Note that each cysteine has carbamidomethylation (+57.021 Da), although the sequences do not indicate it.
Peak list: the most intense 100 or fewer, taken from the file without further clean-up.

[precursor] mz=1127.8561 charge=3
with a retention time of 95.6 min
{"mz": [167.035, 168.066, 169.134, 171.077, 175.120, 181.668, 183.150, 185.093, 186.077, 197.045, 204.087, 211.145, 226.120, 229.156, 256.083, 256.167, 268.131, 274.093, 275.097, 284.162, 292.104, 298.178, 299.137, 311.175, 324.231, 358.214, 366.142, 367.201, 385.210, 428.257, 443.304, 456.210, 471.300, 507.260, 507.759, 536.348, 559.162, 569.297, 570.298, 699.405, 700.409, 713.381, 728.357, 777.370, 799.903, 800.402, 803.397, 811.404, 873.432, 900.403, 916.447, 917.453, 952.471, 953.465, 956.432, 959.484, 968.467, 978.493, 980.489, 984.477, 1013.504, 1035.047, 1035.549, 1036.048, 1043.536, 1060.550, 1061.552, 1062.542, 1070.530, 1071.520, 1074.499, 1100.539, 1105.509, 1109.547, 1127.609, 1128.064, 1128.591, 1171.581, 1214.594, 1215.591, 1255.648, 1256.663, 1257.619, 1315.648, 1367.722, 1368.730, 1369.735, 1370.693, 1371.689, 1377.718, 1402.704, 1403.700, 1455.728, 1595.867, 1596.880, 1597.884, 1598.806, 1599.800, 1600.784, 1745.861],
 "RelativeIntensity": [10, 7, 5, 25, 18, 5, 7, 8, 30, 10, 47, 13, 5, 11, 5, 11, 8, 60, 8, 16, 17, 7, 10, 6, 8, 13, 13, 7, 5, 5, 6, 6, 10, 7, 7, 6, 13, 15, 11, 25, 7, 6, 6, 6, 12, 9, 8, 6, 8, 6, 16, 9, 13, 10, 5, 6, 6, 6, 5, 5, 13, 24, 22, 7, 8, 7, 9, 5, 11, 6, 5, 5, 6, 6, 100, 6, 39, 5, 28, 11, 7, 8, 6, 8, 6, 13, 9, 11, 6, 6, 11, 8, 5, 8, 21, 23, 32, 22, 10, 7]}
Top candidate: IPIFPVSTPSSEDPVAGDIK, carrying O-linked sugar of composition HexNAc2Hex2NeuAc2 (+1312.455 Da) at an undetermined site
Confidence: 90%
Other contenders: none found
Observed mass: 3380.546 Da
Labelled peaks:
y(7): 699.405
y(12): 1214.594
y(13): 1315.648
y(16): 1598.806
y(16)^2: 799.903
y(17): 1745.861
y(17)^2: 873.432
y(19)^2: 978.493
b(2): 211.145
b(3): 324.231
b(4): 471.300
b(12): 1255.648
b(13): 1370.693
a(2): 183.150
a(4): 443.304
HexNAc-2H2O: 168.066
HexNAc-H2O: 186.077
HexNAc: 204.087
NeuAc-H2O: 274.093
NeuAc: 292.104
HexHexNAc: 366.142
Y0^2: 1035.047
internal PVS: 284.162
internal PIF: 358.214
internal PVST: 385.210
internal PVSTPS: 569.297
NeuAc-H2O isotope: 275.097
internal PVSTPS isotope: 570.298
y(7) isotope: 700.409
y(16)^2 isotope: 800.402
Y0^2 isotope: 1035.549
Y0^2 2nd isotope: 1036.048
y(12) isotope: 1215.591
b(13) isotope: 1371.689
y(16) isotope: 1599.800

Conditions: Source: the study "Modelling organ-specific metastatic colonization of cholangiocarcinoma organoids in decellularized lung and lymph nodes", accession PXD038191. The sample analysed here came from Homo sapiens. The protease here was trypsin. The mass spectrometer used was Orbitrap Fusion Lumos, with HCD as the fragmentation method.